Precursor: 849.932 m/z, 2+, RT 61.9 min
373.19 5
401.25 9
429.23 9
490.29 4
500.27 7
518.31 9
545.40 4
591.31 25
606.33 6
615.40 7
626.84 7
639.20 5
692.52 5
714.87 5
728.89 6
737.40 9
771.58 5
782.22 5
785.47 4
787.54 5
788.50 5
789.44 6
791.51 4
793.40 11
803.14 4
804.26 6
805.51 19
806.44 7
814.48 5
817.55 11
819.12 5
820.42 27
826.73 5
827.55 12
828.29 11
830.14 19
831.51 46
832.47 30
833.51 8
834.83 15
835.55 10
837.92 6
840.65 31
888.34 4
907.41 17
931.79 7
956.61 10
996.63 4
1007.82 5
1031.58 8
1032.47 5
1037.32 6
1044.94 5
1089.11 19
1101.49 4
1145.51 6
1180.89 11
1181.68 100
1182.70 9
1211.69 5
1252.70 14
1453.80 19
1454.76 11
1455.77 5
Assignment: ELGFAPQYTFAEGIR [99%]
Elemental formula: C79H115N19O23
Monoisotopic mass: 1697.8413 Da
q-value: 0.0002
Measured neutral mass: 1697.849 Da
Stretches of unproven order: G3-F4, A11-R15
Peaks accounted for: 429.23 is b_4-H2O | 490.29 is a_5 | 500.27 is b_5-H2O | 518.31 is b_5 | 545.40 is y_5 | 591.31 is y_10++ | 615.40 is b_6 | 626.84 is y_11++ | 692.52 is y_6 | 728.89 is y_13++ | 785.47 is y_14++ | 793.40 is y_7 | 840.65 is parent-H2O++ | 956.61 is y_8 | 1181.68 is y_10 | 1182.70 is y_10 13C | 1252.70 is y_11

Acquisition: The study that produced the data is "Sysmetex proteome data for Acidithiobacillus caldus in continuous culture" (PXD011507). organism=Acidithiobacillus caldus. Acetone-precipitated proteins dissolved in urea/thiourea, reduced with DTT, alkylated with iodoacetamide, digested with LysC then trypsin, desalted on STAGE tips; nano-LC with a 180 min gradient, Orbitrap MS/MS, positive mode, data-dependent acquisition. Recorded for this sample: strain: DSM 8584; genome: GCF_000175575.2; setting: axenic continuous culture, 38 °C; medium: Mackintosh basal salt medium with 5 mM potassium tetrathionate, pH 2.0. The enzyme used for digestion was trypsin. The instrument was LTQ Orbitrap Elite, and the fragmentation method was CID. Fragments were measured at unit resolution, so match them within 0.5 m/z.